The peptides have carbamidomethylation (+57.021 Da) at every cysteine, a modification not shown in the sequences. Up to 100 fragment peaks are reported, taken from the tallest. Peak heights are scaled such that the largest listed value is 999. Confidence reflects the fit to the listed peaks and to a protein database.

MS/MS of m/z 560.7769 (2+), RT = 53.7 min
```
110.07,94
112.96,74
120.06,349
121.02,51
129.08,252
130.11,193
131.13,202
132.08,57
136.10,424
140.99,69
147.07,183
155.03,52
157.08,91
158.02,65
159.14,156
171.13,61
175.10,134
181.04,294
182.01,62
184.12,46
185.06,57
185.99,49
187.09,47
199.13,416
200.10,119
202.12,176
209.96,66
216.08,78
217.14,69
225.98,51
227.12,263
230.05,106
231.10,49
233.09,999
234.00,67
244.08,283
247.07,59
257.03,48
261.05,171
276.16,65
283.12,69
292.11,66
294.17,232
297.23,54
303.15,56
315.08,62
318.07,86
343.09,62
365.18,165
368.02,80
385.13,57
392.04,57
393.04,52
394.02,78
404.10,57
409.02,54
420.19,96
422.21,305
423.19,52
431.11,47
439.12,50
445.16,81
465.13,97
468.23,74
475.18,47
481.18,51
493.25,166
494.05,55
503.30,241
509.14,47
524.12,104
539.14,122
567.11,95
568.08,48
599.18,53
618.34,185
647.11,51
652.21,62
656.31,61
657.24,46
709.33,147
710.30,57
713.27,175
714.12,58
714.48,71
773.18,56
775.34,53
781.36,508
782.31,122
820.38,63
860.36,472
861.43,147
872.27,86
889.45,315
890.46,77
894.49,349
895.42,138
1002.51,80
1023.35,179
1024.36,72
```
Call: PYFGYAGAFK
Match confidence: firm
Not ruled out: n/a
Modified residues: none; Elemental formula: C57H73N11O13; Theoretical neutral mass: 1119.5389 Da; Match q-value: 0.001; Precursor neutral mass: 1119.539 Da
Matched peaks:
- 233.09: a2+
- 860.36: y8+
- 136.10: Y immonium
- 120.06: F immonium
- 422.21: y4+
- 244.08: b2-NH3+
- 129.08: y1-H2O+
- 294.17: y2+
- 147.07: y1+
- 1023.35: y9+
- 713.27: y7+
- 261.05: b2+
- 493.25: y5+
- 365.18: y3+
- 861.43: y8+ isotope
- 465.13: b4+
- 1024.36: y9+ isotope
- 276.16: y2-H2O+
- 656.31: y6+
- 247.07: y5++
- 714.12: y7+ isotope
- 423.19: y4+ isotope

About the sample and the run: enzyme=trypsin. For these spectra the fragmentation method was HCD. The fragment scans are low resolution (about ±0.5 m/z).